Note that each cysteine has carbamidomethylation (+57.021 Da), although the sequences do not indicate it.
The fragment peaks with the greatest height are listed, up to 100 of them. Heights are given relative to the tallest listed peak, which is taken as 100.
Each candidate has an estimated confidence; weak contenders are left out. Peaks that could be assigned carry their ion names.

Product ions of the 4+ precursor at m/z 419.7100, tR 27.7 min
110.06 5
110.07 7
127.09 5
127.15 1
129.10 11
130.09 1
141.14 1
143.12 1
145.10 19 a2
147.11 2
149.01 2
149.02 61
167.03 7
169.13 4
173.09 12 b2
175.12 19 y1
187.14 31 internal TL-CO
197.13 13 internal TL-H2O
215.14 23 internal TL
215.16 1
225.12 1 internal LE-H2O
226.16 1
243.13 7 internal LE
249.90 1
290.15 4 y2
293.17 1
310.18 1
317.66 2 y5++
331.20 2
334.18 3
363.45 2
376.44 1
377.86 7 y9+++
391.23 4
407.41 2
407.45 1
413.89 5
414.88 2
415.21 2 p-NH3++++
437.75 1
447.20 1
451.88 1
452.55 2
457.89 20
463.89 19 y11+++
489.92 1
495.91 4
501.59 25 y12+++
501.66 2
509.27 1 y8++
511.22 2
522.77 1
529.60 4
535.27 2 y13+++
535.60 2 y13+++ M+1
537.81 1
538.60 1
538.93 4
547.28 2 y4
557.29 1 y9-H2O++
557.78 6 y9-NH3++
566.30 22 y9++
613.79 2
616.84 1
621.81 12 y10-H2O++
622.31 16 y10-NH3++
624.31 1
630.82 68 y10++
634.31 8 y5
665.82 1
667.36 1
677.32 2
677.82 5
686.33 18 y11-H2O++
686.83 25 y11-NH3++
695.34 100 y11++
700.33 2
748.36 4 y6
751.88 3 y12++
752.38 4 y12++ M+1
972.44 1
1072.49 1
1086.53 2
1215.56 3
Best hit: ATLEENRLNSEKDR via the M+1 peak - 90%
Modified residues: none; Formula: C67H115N23O27; Source protein: Zinc finger protein 544 (ZNF544, Q6NX49); Precursor neutral mass: 1674.811 Da (M+1 peak); Stretches of unproven order: R7-L8, E11-K12

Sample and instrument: Biological source: Homo sapiens. Digestion enzyme: trypsin. These are HCD spectra.